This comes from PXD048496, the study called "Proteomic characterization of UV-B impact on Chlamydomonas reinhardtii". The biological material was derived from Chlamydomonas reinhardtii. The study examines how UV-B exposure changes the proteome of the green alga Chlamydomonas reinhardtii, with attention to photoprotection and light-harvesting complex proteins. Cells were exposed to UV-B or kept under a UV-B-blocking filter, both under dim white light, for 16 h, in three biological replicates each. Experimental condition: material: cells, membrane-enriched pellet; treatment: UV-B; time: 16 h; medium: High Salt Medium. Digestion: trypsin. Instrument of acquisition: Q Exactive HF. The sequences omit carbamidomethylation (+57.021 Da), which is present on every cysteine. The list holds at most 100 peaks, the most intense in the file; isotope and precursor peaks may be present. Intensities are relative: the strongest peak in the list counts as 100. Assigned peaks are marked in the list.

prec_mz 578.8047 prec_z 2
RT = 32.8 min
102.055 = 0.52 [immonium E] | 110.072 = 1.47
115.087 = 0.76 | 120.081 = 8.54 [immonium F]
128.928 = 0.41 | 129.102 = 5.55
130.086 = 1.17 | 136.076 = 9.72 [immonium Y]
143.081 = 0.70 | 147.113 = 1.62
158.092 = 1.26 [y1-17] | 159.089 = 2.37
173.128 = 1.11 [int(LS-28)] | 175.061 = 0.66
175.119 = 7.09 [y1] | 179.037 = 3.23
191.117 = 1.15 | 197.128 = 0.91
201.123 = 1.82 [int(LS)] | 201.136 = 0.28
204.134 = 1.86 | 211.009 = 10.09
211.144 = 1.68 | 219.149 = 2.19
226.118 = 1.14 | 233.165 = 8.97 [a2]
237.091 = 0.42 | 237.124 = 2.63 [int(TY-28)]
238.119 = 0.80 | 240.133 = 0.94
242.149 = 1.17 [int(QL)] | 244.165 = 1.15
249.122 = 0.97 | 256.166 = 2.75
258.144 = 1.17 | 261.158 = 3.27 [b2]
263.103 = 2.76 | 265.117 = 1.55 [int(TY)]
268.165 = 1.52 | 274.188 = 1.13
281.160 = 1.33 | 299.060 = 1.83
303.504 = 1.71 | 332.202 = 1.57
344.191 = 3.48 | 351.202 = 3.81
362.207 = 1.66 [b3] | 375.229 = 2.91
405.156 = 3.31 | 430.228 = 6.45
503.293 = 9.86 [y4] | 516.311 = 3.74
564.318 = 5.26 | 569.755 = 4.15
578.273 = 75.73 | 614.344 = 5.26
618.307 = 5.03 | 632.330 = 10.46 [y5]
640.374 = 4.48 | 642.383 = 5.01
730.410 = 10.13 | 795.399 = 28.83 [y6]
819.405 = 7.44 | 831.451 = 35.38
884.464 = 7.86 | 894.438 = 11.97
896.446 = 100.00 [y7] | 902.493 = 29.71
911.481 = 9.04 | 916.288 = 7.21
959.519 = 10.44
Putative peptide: FLTYEQLSR
Posterior probability: 0.99
Alternatives: nothing close
Molecular formula: C53H81N13O16
Precursor mass error: +2.1 ppm
Taxon: Chlamydomonas reinhardtii
Order not fixed by the main ion series: F1-L2, Q6-S8